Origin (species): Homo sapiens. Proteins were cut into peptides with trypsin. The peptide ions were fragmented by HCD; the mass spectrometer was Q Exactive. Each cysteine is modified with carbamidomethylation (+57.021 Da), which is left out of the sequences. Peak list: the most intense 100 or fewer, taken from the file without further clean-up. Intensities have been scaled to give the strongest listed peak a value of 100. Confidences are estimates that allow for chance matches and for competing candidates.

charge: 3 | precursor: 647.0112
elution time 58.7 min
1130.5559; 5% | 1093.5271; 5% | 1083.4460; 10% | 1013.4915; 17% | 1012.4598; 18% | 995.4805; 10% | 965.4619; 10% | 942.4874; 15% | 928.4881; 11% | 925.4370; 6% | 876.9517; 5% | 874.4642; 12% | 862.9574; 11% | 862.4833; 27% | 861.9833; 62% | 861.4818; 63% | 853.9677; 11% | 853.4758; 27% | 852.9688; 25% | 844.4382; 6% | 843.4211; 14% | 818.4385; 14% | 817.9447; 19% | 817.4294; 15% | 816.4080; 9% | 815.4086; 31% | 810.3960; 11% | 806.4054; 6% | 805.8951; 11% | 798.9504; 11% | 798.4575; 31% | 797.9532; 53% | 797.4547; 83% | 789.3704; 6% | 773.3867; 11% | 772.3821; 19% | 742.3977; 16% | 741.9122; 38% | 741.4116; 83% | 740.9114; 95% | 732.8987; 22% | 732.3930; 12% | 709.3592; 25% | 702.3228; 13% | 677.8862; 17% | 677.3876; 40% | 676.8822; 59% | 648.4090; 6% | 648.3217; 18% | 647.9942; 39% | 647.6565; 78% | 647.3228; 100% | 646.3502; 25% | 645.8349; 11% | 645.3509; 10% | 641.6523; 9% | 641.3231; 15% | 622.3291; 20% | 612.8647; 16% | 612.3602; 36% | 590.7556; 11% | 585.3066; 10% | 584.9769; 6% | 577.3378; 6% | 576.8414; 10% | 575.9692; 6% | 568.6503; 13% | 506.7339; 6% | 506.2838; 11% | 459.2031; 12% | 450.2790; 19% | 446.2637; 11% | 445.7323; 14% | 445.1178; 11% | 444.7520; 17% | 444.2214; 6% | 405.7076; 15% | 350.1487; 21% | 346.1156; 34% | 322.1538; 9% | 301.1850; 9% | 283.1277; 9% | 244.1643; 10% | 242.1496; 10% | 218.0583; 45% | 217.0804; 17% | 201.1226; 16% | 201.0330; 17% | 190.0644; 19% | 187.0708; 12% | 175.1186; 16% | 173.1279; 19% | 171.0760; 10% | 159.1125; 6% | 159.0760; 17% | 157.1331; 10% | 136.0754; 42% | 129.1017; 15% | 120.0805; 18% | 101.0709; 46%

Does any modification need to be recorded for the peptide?
No.

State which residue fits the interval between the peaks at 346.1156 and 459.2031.
The observed gap, 113.0875, agrees with the residue mass of leucine or isoleucine (L/I), 113.0841.

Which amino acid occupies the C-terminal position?
Arginine, symbol R.

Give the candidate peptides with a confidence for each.
GCQLQEALLQQERPIR
Probability: 0.99

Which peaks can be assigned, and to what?
101.07	imm Q
175.12	y1
190.06	a2
218.06	b2
346.12	b3
459.20	b4
576.84	y9²⁺
577.34	y9²⁺ isotope
612.36	y10²⁺
612.86	y10²⁺ isotope
676.88	y11²⁺
677.39	y11²⁺ isotope
677.89	y11²⁺ 2nd isotope
732.39	y12-NH3²⁺
732.90	y12-NH3²⁺ isotope
740.91	y12²⁺
741.41	y12²⁺ isotope
741.91	y12²⁺ 2nd isotope
797.45	y13²⁺
797.95	y13²⁺ isotope
798.46	y13²⁺ 2nd isotope
852.97	y14-NH3²⁺
853.48	y14-NH3²⁺ isotope
861.48	y14²⁺
861.98	y14²⁺ isotope
862.48	y14²⁺ 2nd isotope
1013.49	b9

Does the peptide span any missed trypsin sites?
Missed cleavages: none.

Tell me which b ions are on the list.
b2, b3, b4 and b9.

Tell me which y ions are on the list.
y1, y9, y10, y11, y12, y13 and y14.

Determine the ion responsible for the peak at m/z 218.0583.
m/z 218.0583 is b2: the first 2 residues (GC), charge 1+.